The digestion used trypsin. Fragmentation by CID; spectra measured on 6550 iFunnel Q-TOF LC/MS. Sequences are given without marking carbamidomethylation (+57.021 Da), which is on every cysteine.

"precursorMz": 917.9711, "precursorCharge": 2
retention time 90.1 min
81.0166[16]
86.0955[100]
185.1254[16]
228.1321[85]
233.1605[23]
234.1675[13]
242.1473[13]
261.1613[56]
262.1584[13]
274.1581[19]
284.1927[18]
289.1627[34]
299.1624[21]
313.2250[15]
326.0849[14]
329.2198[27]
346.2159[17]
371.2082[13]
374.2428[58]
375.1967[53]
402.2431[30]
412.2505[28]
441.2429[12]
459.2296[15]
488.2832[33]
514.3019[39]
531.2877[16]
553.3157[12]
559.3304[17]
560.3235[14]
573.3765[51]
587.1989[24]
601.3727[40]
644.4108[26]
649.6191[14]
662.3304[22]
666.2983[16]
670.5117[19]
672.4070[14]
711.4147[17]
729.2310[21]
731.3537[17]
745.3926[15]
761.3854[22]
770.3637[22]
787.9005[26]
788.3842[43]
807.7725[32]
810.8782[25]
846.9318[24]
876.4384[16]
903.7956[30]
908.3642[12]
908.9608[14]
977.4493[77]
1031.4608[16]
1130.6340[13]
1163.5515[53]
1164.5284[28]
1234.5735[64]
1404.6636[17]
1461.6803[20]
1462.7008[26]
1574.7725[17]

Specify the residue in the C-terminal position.
R, that is, arginine.

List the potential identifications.
LFIGGIAWDTTEENLR - 99%

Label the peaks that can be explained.
86.0955,immonium L/I
228.1321,int. NL
233.1605,a_2+
242.1473,int. GIA
261.1613,b_2+
371.2082,int. IAW
374.2428,b_3+
402.2431,y_3+
488.2832,b_5+
531.2877,y_4+
573.3765,a_6+
601.3727,b_6+
644.4108,a_7+
672.4070,b_7+
731.3537,y_13++
761.3854,y_6+
787.9005,y_14++
908.9608,parent-H2O++
977.4493,y_8+
1163.5515,y_9+
1234.5735,y_10+
1404.6636,y_12+
1461.6803,y_13+
1574.7725,y_14+

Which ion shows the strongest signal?
The signal at m/z 86.0955 corresponds to immonium L/I, namely the immonium ion of leucine or isoleucine.

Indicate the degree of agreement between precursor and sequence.
Using the theoretical m/z of 917.9703, one obtains an error of +0.8 ppm.

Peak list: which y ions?
y3, y4, y6, y8, y9, y10, y12, y13 and y14.